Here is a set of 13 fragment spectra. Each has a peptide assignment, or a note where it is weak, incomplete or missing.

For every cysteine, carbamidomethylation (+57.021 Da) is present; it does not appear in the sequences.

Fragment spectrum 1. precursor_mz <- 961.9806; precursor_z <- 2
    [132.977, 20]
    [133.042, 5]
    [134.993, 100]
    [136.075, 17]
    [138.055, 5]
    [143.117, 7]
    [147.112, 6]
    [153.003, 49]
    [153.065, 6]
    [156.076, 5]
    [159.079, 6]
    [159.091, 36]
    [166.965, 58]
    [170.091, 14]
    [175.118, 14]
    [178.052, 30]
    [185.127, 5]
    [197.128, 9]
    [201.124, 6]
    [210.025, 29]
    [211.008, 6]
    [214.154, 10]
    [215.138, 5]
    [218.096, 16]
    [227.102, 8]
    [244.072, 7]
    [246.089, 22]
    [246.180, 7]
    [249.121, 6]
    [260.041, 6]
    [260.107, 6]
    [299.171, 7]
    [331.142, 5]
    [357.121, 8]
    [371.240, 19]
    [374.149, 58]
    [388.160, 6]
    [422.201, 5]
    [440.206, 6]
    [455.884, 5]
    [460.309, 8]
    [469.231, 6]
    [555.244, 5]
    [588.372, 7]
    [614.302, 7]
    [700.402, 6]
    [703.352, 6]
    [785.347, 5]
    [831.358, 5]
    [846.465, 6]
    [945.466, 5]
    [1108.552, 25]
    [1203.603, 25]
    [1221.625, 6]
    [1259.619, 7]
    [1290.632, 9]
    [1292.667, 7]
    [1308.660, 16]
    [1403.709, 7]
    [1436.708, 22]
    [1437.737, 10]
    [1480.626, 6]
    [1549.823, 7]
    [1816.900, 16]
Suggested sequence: NMQIGASLFDEEGATIVK 99%
PTMs: none
Monoisotopic mass: 1921.9455 Da
Organism: Mus musculus
Order taken from the database: N1-M2, G5-A6, F9-D10, G13-A14, T15-I16
Ion assignments: 147.112 = y1, 218.096 = a2, 246.089 = b2, 246.180 = y2, 299.171 = int QIG, 357.121 = b3-NH3, 374.149 = b3, 460.309 = y4, 469.231 = b4-H2O, 588.372 = y6, 846.465 = y8, 945.466 = b9-NH3, 1108.552 = y10, 1203.603 = y11-H2O, 1221.625 = y11, 1290.632 = y12-H2O, 1308.660 = y12, 1436.708 = y14, 1549.823 = y15

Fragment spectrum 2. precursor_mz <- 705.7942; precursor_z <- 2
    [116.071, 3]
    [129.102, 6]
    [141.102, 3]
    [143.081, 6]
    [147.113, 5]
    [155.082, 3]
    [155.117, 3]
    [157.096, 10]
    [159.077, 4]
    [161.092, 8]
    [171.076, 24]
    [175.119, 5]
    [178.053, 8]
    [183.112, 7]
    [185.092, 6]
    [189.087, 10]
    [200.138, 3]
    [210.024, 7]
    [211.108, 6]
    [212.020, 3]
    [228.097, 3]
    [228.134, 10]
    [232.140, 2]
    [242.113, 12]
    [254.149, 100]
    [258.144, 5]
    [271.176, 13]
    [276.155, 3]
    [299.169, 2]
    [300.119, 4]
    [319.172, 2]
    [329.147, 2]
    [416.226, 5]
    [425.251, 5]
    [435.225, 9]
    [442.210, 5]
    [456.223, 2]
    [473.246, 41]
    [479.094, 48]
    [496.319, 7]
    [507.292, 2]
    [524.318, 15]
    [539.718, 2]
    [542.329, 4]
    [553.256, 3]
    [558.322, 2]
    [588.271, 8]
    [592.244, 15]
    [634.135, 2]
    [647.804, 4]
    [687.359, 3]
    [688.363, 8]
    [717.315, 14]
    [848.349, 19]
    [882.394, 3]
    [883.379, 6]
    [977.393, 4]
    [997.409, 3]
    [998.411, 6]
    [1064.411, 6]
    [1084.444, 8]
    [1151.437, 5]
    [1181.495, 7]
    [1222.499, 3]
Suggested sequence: TSASSEMEDGPSGR 99%
PTMs: none
Monoisotopic mass: 1409.5729 Da
Organism: Mus musculus
Order taken from the database: T1-S2, A3-S5
Ion assignments: 161.092 = a2, 171.076 = b2-H2O, 175.119 = y1, 189.087 = b2, 232.140 = y2, 242.113 = b3-H2O, 319.172 = y3, 329.147 = b4-H2O, 416.226 = y4, 456.223 = y5-NH3, 473.246 = y5, 588.271 = y6, 717.315 = y7, 848.349 = y8, 977.393 = y9, 1222.499 = y12

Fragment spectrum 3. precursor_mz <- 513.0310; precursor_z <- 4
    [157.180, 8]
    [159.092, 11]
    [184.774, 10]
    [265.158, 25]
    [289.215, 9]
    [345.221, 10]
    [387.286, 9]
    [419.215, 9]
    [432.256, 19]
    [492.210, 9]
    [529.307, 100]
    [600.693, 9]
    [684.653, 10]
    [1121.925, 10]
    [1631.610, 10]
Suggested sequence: QKPGHGFEWIGGILPSIGR 60% or something else 40%
Ion assignments: 159.092 = imm W, 265.158 = y5^2, 345.221 = y3, 432.256 = y4, 529.307 = y5

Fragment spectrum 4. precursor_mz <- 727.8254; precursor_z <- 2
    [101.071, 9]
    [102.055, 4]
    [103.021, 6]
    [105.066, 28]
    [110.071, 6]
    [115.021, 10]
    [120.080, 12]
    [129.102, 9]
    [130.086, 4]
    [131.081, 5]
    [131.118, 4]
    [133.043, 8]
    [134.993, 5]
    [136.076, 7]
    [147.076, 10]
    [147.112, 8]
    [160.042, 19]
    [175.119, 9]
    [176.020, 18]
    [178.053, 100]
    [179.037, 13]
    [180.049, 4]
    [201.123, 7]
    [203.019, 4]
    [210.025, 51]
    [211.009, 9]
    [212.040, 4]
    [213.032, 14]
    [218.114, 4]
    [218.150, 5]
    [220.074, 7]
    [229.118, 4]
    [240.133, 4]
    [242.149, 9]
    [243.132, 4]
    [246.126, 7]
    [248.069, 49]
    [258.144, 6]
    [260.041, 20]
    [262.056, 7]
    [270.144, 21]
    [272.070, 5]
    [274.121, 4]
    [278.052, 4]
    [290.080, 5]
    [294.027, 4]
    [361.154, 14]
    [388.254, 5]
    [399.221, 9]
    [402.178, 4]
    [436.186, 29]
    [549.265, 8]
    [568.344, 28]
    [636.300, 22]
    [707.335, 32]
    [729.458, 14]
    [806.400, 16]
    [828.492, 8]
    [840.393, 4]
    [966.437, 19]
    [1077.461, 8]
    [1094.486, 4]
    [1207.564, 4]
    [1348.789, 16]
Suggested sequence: SCLQCVASLCEK 99%
PTMs: only the fixed ones
Monoisotopic mass: 1453.6364 Da
Organism: Mus musculus
Order taken from the database: S1-C2, C10-E11
Ion assignments: 101.071 = imm Q, 102.055 = imm E, 129.102 = y1-H2O, 130.086 = y1-NH3, 133.043 = imm C(cam), 147.112 = y1, 220.074 = a2, 248.069 = b2, 258.144 = y2-H2O, 361.154 = b3, 402.178 = int CLQ, 436.186 = y3, 549.265 = y4, 636.300 = y5, 707.335 = y6, 806.400 = y7, 966.437 = y8, 1077.461 = y9-NH3, 1094.486 = y9, 1207.564 = y10

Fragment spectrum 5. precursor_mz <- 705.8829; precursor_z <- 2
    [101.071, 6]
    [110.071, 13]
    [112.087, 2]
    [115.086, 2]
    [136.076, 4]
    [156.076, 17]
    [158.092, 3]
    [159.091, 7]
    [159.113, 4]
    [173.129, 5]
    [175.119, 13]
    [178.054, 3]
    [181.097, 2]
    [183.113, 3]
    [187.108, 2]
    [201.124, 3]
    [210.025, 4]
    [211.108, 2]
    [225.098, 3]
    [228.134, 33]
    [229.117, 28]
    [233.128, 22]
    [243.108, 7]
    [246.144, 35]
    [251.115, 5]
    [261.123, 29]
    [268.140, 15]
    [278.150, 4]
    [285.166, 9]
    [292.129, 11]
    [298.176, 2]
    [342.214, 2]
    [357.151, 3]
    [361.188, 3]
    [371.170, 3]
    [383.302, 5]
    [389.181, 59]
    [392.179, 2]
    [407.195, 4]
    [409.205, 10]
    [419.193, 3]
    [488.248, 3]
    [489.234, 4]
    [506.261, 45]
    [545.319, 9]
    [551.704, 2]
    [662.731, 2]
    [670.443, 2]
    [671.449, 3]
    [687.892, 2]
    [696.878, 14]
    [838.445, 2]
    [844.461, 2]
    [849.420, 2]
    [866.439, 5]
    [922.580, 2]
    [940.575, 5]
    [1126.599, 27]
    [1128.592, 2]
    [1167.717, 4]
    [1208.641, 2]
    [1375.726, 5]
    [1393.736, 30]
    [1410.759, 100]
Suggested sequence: QRPGQGLEWIAR 90%
PTMs: none
Monoisotopic mass: 1409.7528 Da
Order taken from the database: Q1-R2, P3-Q5, G6-E8, W9-A11
Ion assignments: 101.071 = a1, 112.087 = imm R-NH3, 158.092 = y1-NH3, 159.091 = imm W, 175.119 = y1, 268.140 = b2-NH3, 285.166 = b2, 342.214 = y3-NH3, 545.319 = y4, 696.878 = prec-H2O^2, 838.445 = a8, 844.461 = y7, 849.420 = b8-NH3, 866.439 = b8, 1126.599 = y10, 1410.759 = prec

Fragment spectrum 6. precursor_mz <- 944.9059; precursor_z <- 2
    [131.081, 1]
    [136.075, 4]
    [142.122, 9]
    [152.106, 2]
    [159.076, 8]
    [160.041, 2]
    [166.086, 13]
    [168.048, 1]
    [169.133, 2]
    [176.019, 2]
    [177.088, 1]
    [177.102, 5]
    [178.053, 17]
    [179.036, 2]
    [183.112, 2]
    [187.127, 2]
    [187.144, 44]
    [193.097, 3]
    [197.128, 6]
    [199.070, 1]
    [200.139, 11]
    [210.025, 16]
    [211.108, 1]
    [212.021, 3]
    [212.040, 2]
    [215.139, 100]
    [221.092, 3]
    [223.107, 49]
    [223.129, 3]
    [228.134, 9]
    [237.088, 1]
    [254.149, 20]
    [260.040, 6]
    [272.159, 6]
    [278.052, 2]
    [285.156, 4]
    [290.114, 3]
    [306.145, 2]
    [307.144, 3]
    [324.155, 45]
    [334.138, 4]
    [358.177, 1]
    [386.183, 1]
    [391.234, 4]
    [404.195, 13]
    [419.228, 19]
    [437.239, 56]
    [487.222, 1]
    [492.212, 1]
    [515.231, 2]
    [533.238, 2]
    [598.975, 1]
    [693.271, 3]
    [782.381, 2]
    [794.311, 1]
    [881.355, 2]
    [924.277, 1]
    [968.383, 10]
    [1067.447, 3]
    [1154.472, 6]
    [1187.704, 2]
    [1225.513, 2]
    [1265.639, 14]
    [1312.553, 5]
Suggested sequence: NIGYESASVSSTCEPCK 90%
PTMs: only the fixed ones
Monoisotopic mass: 1887.7979 Da
Organism: Mus musculus
Order taken from the database: N1-I2, Y4-E5, C16-K17
Ion assignments: 136.075 = imm Y, 200.139 = a2, 211.108 = b2-NH3, 228.134 = b2, 285.156 = b3, 290.114 = y2-NH3, 307.144 = y2, 386.183 = y3-H2O, 404.195 = y3, 515.231 = y4-H2O, 533.238 = y4, 693.271 = y5, 794.311 = y6, 881.355 = y7, 968.383 = y8, 1067.447 = y9, 1154.472 = y10, 1225.513 = y11, 1312.553 = y12

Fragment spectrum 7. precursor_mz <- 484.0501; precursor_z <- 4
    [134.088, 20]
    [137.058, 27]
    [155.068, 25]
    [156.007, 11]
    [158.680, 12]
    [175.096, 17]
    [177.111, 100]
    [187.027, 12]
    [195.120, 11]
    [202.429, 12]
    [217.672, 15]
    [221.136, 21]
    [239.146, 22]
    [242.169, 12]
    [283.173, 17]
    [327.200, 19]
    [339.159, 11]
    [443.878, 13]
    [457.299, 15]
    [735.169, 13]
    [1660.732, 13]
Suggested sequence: IVVEKPGRIVPGVIGLMR 60% or something else 40%
Ion assignments: none

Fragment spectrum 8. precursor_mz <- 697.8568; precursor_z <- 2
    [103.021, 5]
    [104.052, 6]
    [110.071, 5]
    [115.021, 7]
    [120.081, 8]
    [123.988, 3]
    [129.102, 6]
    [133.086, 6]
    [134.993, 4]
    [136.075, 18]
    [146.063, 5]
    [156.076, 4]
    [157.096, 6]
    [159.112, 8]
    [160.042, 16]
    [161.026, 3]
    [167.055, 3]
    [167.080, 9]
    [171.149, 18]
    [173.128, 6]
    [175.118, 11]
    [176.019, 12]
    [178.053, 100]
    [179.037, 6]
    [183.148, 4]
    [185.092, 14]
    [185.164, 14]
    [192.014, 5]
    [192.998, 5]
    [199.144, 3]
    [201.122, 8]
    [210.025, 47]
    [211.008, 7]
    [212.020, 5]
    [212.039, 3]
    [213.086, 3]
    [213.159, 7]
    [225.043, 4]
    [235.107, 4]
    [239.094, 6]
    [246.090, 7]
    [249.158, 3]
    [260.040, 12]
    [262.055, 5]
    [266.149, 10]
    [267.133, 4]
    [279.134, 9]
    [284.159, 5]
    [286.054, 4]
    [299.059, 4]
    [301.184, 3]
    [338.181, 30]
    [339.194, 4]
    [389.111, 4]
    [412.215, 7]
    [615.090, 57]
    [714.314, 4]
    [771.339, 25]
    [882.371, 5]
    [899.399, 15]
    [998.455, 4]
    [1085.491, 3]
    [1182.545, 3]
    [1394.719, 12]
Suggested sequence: VLPSVQGGGFDYR 99%
PTMs: none
Monoisotopic mass: 1393.6990 Da
Organism: Mus musculus
Order taken from the database: V1-L2, G8-D11
Ion assignments: 120.081 = imm F, 136.075 = imm Y, 175.118 = y1, 185.164 = a2, 213.159 = b2, 266.149 = int PSV-H2O, 284.159 = int PSV, 338.181 = y2, 412.215 = int PSVQ, 714.314 = y6, 771.339 = y7, 882.371 = y8-NH3, 899.399 = y8, 998.455 = y9, 1085.491 = y10, 1182.545 = y11

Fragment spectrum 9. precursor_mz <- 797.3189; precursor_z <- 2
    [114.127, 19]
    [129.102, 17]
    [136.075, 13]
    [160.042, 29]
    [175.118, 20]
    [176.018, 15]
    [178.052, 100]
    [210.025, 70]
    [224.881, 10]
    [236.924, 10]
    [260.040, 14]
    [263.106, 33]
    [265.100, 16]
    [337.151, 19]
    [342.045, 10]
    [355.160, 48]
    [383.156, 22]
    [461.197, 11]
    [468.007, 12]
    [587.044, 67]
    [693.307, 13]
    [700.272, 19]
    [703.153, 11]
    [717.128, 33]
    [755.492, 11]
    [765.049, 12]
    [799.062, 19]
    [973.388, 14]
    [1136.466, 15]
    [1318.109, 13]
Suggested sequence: DDNLYCISCYDR 90%
PTMs: only the fixed ones
Monoisotopic mass: 1592.6235 Da
Organism: Mus musculus
Order taken from the database: D1-L4, C6-I7, S8-D11
Ion assignments: 136.075 = imm Y, 175.118 = y1, 700.272 = y5, 973.388 = y7, 1136.466 = y8

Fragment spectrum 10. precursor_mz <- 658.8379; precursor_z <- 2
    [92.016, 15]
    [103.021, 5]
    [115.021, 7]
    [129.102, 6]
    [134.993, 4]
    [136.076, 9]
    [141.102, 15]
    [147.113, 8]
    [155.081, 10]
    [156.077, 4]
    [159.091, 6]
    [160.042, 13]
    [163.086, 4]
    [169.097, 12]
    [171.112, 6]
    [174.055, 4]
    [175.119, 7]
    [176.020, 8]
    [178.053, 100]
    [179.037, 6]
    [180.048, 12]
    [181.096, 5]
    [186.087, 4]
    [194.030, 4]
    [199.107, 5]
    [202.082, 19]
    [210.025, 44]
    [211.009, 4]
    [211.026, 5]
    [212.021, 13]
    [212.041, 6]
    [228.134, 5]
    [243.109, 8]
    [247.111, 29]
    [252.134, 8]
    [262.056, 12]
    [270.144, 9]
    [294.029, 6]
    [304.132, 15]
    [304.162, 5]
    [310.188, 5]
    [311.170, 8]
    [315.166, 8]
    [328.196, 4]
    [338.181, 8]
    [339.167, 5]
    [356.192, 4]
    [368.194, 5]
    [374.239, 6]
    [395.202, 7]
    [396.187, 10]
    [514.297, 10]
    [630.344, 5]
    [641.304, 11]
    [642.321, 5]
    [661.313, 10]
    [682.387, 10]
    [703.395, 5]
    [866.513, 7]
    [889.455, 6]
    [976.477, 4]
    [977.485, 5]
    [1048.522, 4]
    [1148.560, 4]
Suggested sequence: APTASADSELNLK 90%
PTMs: none
Monoisotopic mass: 1315.6620 Da
Organism: Mus musculus
Order taken from the database: A1-P2, A6-D7, S8-L10, N11-L12
Ion assignments: 129.102 = y1-H2O, 141.102 = a2, 147.113 = y1, 169.097 = b2, 252.134 = b3-H2O, 270.144 = b3, 374.239 = y3, 703.395 = y6, 889.455 = y8, 976.477 = y9, 977.485 = y9 M+1, 1148.560 = y11

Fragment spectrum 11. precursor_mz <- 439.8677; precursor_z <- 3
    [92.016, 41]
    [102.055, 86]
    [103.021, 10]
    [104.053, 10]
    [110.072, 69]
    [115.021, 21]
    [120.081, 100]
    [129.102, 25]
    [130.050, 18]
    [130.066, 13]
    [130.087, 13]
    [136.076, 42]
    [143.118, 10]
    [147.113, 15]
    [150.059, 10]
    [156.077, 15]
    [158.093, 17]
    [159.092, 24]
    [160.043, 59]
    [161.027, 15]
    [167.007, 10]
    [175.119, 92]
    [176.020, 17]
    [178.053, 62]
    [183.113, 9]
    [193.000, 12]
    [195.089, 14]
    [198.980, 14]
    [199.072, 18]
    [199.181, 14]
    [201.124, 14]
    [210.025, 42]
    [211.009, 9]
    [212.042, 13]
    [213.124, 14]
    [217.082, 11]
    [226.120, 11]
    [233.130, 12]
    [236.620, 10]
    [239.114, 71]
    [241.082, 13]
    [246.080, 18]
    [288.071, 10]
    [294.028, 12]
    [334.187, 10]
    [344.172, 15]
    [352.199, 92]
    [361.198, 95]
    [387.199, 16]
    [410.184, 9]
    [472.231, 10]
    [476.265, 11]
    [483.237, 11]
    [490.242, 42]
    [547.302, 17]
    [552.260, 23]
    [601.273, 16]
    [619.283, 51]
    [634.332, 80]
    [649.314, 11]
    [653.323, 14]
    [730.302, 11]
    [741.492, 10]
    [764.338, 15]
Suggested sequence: THLMSEEEWR 99%
PTMs: none
Monoisotopic mass: 1316.5819 Da
Organism: Mus musculus
Order taken from the database: T1-H2, S5-E6
Ion assignments: 102.055 = imm E, 104.053 = imm M, 110.072 = imm H, 158.093 = y1-NH3, 159.092 = imm W, 175.119 = y1, 236.620 = y3-H2O^2, 239.114 = b2, 334.187 = b3-H2O, 344.172 = y2-NH3, 352.199 = b3, 361.198 = y2, 472.231 = y3-H2O, 483.237 = b4, 490.242 = y3, 552.260 = b5-H2O, 601.273 = y4-H2O, 619.283 = y4

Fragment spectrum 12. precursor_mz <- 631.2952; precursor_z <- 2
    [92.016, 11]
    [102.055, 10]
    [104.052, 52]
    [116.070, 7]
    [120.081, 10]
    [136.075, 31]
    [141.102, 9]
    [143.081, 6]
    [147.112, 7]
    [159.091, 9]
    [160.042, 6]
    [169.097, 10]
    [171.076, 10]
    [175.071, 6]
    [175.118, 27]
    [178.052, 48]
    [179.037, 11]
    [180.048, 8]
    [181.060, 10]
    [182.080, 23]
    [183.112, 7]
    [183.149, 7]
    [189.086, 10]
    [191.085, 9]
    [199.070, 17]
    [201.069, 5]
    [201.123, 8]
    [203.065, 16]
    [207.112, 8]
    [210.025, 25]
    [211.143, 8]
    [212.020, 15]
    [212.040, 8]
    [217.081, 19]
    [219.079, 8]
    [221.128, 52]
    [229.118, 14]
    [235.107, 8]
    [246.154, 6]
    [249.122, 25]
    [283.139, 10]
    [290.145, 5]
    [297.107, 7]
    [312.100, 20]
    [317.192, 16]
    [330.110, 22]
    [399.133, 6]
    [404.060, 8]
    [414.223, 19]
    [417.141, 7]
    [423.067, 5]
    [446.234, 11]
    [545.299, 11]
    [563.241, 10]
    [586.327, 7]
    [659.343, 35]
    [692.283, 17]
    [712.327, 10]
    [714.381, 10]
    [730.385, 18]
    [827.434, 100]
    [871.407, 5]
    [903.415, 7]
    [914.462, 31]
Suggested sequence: ESMSPANVEAAR 99%
PTMs: none
Monoisotopic mass: 1260.5769 Da
Organism: Mus musculus
Order taken from the database: E1-S2
Ion assignments: 102.055 = a1, 104.052 = imm M, 141.102 = int PA-CO, 143.081 = int AA, 169.097 = int PA, 175.118 = y1, 189.086 = a2, 191.085 = int SM-CO, 199.070 = b2-H2O, 201.069 = int SM-H2O, 201.123 = int VE-CO, 217.081 = b2, 219.079 = int SM, 229.118 = int VE, 246.154 = y2, 283.139 = int PAN, 317.192 = y3, 330.110 = b3-H2O, 414.223 = y8^2, 417.141 = b4-H2O, 446.234 = y4, 545.299 = y5, 659.343 = y6, 730.385 = y7, 827.434 = y8, 914.462 = y9

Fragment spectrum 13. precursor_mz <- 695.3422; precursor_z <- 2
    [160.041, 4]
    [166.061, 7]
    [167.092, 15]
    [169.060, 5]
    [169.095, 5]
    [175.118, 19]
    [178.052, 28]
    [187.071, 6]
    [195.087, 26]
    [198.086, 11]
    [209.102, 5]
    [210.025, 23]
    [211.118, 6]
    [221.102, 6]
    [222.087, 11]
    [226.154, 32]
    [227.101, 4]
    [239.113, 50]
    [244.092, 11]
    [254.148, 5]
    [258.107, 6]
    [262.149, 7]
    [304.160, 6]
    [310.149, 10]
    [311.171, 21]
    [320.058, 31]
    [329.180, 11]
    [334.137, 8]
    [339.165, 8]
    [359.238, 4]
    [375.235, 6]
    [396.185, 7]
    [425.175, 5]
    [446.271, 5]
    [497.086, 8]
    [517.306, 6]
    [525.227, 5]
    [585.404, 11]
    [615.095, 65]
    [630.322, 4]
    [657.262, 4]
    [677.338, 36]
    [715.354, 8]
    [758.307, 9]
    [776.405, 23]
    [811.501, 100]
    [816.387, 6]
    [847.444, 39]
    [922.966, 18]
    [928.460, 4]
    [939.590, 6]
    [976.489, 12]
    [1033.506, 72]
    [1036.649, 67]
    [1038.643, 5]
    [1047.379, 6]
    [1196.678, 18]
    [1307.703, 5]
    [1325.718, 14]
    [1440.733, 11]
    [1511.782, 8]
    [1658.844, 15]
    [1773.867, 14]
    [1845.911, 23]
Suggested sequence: EGGIGEAVCAAISR 99%
PTMs: only the fixed ones
Monoisotopic mass: 1388.6718 Da
Organism: Mus musculus
Order taken from the database: E1-G2
Ion assignments: 169.060 = b2-H2O, 175.118 = y1, 187.071 = b2, 244.092 = b3, 258.107 = int GEA, 262.149 = y2, 339.165 = b4-H2O, 375.235 = y3, 396.185 = b5-H2O, 446.271 = y4, 517.306 = y5, 525.227 = b6-H2O, 677.338 = y6, 776.405 = y7, 847.444 = y8, 976.489 = y9, 1033.506 = y10

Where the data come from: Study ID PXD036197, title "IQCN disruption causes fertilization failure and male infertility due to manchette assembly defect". Source species: Mus musculus. The study examines how loss of the IQ-motif protein IQCN causes sperm head defects and fertilization failure. Calmodulin was immunoprecipitated from testes of wild-type and Iqcn knockout mice (two per group) and co-precipitated proteins were quantified label-free by LC-MS to find calmodulin-binding proteins altered by IQCN loss. The enzyme used for digestion was trypsin. Instrument for these spectra: Q Exactive HF. Multiply charged fragments may be listed at their singly charged m/z, since the data were charge-deconvoluted.